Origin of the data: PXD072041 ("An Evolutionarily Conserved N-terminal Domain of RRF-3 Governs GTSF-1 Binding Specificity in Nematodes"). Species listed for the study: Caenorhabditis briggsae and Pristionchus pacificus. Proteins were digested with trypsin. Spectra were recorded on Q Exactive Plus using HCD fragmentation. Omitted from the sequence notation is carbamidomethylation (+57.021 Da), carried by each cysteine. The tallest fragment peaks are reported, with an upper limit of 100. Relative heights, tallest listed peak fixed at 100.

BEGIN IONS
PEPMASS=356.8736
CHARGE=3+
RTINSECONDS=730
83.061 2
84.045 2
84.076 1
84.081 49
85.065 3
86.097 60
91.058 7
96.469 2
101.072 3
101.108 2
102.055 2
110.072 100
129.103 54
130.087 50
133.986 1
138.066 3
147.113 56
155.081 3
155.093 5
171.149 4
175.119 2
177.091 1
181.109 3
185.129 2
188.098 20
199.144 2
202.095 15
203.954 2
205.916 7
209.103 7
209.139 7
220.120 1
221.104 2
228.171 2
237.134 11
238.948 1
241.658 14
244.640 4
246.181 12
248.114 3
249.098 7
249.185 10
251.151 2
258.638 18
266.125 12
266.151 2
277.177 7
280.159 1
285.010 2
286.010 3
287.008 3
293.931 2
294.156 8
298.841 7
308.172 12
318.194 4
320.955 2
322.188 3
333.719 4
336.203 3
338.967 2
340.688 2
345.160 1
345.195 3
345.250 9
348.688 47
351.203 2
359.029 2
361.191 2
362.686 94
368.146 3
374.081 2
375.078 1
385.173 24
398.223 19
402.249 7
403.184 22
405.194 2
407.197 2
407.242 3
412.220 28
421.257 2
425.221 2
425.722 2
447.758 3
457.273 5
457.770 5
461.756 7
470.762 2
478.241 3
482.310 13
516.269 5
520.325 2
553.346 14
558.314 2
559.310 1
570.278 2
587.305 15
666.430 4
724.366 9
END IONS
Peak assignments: 147.113 y1 +K; 246.181 y2 +V; 345.250 y3 +V; 482.310 y4 +H; 241.658 y4^2; 553.346 y5 +A; 277.177 y5^2; 666.430 y6 +L; 333.719 y6^2; 402.249 y7^2 +H; 266.125 b2 +HQ; 403.184 b3 +H; 202.095 b3^2; 516.269 b4 +L; 258.638 b4^2; 587.305 b5 +A; 294.156 b5^2; 724.366 b6 +H; 362.686 b6^2; 412.220 b7^2 +V; 461.756 b8^2 +V; 129.103 y1-H2O; 130.087 y1-NH3; 228.171 y2-H2O; 248.114 b2-H2O; 249.098 b2-NH3; 385.173 b3-H2O; 570.278 b5-NH3; 559.310 a5; 171.149 VV-CO internal; 181.109 AH-CO internal; 185.129 LA internal; 199.144 VV internal; 209.103 AH internal; 209.139 HV-CO internal; 237.134 HV internal; 251.151 HL internal; 308.172 AHV internal; 322.188 HLA internal; 336.203 HVV internal; 407.242 AHVV internal; 421.257 LAHV internal; 84.045 imm Q-NH3; 84.081 imm K-NH3; 86.097 imm L/I; 101.072 imm Q; 101.108 imm K; 110.072 imm H
Proposed peptides: {"HQHLAHVVK": "99%"}
Matched intensity: 78% | Protein match: Eukaryotic translation initiation factor 3 subunit A (WBGene00278182, A0A8R1UWG4) | Protein positions: 212-220 | Residues whose order the peaks leave open: H1-Q2